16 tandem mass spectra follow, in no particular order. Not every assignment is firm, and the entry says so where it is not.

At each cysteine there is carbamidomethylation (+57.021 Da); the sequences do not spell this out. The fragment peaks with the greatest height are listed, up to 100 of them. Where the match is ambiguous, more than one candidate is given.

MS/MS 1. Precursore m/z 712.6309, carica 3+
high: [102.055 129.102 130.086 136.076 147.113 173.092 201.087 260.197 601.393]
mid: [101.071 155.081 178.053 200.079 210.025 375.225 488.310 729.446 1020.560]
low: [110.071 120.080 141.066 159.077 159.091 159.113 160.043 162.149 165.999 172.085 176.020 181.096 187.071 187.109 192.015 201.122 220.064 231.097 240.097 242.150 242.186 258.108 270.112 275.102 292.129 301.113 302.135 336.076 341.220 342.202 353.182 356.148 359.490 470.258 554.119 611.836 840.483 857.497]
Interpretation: unassigned

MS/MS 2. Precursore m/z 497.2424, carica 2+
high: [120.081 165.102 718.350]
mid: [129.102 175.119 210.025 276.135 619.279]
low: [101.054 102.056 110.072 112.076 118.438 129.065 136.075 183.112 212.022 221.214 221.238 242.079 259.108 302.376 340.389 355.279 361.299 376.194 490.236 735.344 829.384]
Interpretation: FQVENSNR, probable
Annotation:
| m/z | ion |
|---|---|
| 175.119 | y1 |
| 376.194 | y3 |
| 490.236 | y4 |
| 619.279 | y5 |
| 718.350 | y6 |
| 276.135 | b2 |
| 829.384 | y7-NH3 |
| 259.108 | b2-NH3 |
| 102.056 | immonium E |
| 120.081 | immonium F |

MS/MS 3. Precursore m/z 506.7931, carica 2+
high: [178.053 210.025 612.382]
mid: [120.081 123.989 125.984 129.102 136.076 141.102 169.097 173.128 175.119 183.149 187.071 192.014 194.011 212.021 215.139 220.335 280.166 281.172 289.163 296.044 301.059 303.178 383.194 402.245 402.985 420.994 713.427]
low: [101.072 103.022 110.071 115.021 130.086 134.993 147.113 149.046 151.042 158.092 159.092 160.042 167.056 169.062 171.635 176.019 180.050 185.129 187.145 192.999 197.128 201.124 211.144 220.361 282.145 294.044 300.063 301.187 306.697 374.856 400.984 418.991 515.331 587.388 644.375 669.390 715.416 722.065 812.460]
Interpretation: EGLTPLLGGR, confident
Annotation:
| m/z | ion |
|---|---|
| 175.119 | y1 |
| 289.163 | y3 |
| 402.245 | y4 |
| 515.331 | y5 |
| 612.382 | y6 |
| 306.697 | y6++ |
| 713.427 | y7 |
| 187.071 | b2 |
| 158.092 | y1-NH3 |
| 169.062 | b2-H2O |
| 282.145 | b3-H2O |
| 383.194 | b4-H2O |

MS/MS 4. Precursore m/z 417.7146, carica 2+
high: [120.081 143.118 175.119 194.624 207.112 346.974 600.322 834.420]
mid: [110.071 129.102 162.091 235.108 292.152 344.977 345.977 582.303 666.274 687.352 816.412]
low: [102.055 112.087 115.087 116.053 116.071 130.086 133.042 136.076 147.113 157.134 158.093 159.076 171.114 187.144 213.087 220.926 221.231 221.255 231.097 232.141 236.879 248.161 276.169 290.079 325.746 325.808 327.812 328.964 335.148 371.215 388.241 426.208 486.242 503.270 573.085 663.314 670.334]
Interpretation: FSPDGRR, probable
Annotation:
| m/z | ion |
|---|---|
| 175.119 | y1 |
| 388.241 | y3 |
| 503.270 | y4 |
| 600.322 | y5 |
| 687.352 | y6 |
| 235.108 | b2 |
| 158.093 | y1-NH3 |
| 371.215 | y3-NH3 |
| 486.242 | y4-NH3 |
| 292.152 | y5-NH3++ |
| 670.334 | y6-NH3 |
| 207.112 | a2 |
| 834.420 | parent |
| 213.087 | int PD |
| 426.208 | int PDGR |
| 112.087 | immonium R-NH3 |
| 120.081 | immonium F |

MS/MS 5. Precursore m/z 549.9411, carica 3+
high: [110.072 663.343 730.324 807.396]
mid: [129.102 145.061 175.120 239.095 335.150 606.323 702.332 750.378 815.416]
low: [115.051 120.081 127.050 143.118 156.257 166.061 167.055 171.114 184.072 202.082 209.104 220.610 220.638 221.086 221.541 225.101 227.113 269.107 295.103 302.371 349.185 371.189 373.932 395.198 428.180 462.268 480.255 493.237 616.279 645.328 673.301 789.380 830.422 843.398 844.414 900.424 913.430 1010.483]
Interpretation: not identified

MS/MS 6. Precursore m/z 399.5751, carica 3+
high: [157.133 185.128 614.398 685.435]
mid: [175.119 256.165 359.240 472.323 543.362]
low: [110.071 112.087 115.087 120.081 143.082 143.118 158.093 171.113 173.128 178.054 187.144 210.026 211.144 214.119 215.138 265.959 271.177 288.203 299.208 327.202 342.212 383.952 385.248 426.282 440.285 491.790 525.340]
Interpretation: TPREVAALLAR, probable
Annotation:
| m/z | ion |
|---|---|
| 175.119 | y1 |
| 359.240 | y3 |
| 472.323 | y4 |
| 543.362 | y5 |
| 614.398 | y6 |
| 158.093 | y1-NH3 |
| 342.212 | y3-NH3 |
| 171.113 | a2 |
| 115.087 | int AA-CO |
| 143.082 | int AA |
| 157.133 | int AL-CO |
| 185.128 | int AL |
| 256.165 | int AAL |
| 112.087 | immonium R-NH3 |

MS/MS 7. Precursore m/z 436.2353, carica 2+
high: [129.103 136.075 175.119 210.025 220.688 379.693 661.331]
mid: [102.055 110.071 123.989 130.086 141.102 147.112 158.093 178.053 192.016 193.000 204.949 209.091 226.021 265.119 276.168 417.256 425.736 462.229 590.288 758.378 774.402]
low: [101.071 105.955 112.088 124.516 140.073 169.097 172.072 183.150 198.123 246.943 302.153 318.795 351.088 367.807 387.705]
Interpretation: IPAQGETR, probable
Annotation:
| m/z | ion |
|---|---|
| 175.119 | y1 |
| 276.168 | y2 |
| 462.229 | y4 |
| 590.288 | y5 |
| 661.331 | y6 |
| 758.378 | y7 |
| 379.693 | y7++ |
| 158.093 | y1-NH3 |
| 183.150 | a2 |
| 101.071 | immonium Q |
| 102.055 | immonium E |
| 112.088 | immonium R-NH3 |

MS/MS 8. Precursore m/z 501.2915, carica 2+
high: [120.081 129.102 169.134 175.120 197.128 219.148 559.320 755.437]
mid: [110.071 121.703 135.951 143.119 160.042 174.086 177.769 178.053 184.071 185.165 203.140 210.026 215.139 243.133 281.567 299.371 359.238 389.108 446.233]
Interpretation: no reliable match

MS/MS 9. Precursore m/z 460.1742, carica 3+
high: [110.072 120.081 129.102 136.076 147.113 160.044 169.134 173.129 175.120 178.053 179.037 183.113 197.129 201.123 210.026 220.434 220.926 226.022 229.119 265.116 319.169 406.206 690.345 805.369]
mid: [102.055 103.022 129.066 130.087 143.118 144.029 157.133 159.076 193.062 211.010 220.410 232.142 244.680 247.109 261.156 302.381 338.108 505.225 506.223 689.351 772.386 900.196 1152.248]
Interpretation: no peptide assigned

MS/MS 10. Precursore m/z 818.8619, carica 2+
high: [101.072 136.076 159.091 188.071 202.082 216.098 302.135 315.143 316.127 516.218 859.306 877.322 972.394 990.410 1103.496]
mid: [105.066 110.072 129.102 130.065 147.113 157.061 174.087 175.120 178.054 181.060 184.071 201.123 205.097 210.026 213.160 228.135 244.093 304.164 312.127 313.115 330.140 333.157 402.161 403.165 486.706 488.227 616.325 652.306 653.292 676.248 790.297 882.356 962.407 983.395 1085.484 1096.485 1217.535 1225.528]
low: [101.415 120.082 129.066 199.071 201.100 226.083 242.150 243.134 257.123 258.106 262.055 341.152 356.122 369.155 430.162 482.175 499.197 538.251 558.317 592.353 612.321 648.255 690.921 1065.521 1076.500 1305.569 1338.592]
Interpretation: none found

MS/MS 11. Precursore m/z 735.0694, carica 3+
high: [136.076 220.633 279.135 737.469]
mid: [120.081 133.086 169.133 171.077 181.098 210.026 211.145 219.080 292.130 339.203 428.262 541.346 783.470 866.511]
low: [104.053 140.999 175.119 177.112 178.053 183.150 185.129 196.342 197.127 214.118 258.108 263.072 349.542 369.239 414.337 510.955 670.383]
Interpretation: unknown

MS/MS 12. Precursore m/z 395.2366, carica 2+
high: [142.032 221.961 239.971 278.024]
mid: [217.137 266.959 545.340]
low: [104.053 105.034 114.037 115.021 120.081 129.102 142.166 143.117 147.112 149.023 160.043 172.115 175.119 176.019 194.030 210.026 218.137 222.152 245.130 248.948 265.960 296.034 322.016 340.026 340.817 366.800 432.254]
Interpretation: MLLGLSR, possible
Annotation:
| m/z | ion |
|---|---|
| 175.119 | y1 |
| 432.254 | y4 |
| 545.340 | y5 |
| 245.130 | b2 |
| 217.137 | a2 |
| 104.053 | immonium M |

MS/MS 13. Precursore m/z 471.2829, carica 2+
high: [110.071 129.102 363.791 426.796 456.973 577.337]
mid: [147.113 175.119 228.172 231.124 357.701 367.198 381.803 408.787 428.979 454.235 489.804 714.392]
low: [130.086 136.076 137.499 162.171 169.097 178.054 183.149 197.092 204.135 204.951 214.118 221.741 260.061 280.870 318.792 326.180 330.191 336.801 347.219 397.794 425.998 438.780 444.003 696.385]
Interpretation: VKHPIYGK, probable
Annotation:
| m/z | ion |
|---|---|
| 147.113 | y1 |
| 204.135 | y2 |
| 367.198 | y3 |
| 577.337 | y5 |
| 714.392 | y6 |
| 357.701 | y6++ |
| 228.172 | b2 |
| 129.102 | y1-H2O |
| 130.086 | y1-NH3 |
| 347.219 | b3-H2O |
| 110.071 | immonium H |
| 136.076 | immonium Y |

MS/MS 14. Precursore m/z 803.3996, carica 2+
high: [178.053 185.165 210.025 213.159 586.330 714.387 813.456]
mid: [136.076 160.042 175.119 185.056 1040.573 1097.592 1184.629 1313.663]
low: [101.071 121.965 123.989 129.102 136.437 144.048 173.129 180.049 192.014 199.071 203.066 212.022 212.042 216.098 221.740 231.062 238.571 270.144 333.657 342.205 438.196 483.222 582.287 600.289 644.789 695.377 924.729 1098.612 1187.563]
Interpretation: unknown

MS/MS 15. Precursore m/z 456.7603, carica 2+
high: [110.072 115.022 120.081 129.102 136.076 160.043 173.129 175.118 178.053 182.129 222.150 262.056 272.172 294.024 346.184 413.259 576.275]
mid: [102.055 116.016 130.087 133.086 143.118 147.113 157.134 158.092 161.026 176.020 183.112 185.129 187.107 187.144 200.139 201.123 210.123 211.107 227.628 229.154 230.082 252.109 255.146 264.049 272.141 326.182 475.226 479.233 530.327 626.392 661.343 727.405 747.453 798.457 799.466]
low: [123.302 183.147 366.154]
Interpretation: KAGRGPGNR, unlikely
Annotation:
| m/z | ion |
|---|---|
| 175.118 | y1 |
| 346.184 | y3 |
| 200.139 | b2 |
| 413.259 | b4 |
| 158.092 | y1-NH3 |
| 272.141 | y2-NH3 |
| 182.129 | b2-H2O |
| 183.112 | b2-NH3 |

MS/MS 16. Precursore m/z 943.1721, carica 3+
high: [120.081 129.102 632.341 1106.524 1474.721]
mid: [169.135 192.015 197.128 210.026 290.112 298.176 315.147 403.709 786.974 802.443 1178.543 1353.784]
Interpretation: AQLEKPLELFALPVTAGCSVASQELR, possible
Annotation:
| m/z | ion |
|---|---|
| 632.341 | y5 |
| 802.443 | y7 |
| 1106.524 | y10 |
| 1474.721 | y14 |
| 1353.784 | b12 |
| 169.135 | int PV-CO |
| 197.128 | int PV |
| 298.176 | int PVT |
| 120.081 | immonium F |

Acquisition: For digestion, trypsin was used. For these measurements the instrument was Orbitrap Fusion. These are deconvoluted peaks, so an ion of higher charge, the precursor included, can appear at its 1+ m/z.